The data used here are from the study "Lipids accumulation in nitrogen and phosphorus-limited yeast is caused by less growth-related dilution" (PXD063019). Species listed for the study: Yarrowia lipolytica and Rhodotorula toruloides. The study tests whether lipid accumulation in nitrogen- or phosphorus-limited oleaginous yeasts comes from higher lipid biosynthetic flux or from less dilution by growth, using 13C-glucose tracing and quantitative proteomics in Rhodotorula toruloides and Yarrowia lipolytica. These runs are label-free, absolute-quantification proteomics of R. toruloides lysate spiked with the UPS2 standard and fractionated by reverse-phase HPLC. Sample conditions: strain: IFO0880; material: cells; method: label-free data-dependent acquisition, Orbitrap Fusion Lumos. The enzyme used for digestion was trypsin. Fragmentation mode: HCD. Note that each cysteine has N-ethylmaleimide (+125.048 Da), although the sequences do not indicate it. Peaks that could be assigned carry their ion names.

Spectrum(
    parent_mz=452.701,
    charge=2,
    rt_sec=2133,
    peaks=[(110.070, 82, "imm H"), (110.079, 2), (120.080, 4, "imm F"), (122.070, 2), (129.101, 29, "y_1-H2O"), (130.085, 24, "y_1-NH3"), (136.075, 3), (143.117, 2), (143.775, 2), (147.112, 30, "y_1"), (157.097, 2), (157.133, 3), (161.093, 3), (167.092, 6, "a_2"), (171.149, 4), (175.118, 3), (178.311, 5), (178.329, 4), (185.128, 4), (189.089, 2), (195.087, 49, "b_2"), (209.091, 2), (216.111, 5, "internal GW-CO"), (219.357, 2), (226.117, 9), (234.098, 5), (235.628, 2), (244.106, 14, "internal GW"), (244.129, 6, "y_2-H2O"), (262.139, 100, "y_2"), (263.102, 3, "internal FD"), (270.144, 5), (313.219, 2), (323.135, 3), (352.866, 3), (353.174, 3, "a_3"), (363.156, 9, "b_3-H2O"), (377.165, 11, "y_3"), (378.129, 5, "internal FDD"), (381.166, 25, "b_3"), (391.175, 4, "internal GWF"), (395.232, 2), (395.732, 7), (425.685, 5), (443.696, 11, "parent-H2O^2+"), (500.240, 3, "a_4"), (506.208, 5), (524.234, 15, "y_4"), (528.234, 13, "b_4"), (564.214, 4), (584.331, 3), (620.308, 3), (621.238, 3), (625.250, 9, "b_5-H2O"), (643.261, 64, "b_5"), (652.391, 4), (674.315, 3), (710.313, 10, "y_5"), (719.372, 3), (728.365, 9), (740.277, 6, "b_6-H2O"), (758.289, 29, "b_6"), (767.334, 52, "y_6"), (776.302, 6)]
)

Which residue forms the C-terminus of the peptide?
Residue: lysine (K).

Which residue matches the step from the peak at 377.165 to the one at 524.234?
The interval measures 147.069 and matches phenylalanine (F), residue mass 147.068.

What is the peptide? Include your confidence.
HGWFDDK, 0.99

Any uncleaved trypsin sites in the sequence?
None.

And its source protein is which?
Phosphatidylethanolamine N-methyltransferase (RHTO0S_19e01046g, A0A061BNK7, Rhodotorula toruloides), residues 154 to 160 (not unique: other genes encoding it, 2).

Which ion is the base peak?
For m/z 262.139, the assignment is y_2: the last 2 residues (DK), charge 1+.

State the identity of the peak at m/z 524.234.
Ion: y_4. m/z: 524.234. Corresponds to the last 4 residues (FDDK), charge 1+.